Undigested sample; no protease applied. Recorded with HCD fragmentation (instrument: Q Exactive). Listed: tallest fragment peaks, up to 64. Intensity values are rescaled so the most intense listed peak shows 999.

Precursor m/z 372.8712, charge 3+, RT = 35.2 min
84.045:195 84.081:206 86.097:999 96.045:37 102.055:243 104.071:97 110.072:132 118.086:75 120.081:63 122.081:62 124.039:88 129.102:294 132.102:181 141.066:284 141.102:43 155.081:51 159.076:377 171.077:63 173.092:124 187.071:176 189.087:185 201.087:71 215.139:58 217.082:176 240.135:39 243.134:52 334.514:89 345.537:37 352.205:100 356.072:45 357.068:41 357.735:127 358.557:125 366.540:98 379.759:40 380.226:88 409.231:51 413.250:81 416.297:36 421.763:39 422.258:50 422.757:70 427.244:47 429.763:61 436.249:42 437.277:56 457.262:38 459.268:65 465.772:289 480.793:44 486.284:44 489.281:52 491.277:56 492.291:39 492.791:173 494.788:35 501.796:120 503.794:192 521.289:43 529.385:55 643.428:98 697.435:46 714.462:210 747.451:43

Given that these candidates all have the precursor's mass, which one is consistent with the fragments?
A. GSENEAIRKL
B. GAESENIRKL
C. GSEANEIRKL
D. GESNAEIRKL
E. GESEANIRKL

E, peptide GESEANIRKL. Matched b and y ions: 4 for A, 4 for B, 4 for C, 6 for D and 9 for E.

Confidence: 0.99
Fragment matches: 132.102 is y1, 416.297 is y3, 529.385 is y4, 643.428 is y5, 714.462 is y6, 357.735 is y6²⁺, 422.258 is y7²⁺, 465.772 is y8²⁺, 187.071 is b2, 697.435 is y6-NH3, 413.250 is y7-H2O²⁺, 457.262 is y8-NH3²⁺, 521.289 is y9-H2O²⁺, 159.076 is a2, 84.045 is imm. E-H2O, 84.081 is imm. K-NH3, 86.097 is imm. L/I, 102.055 is imm. E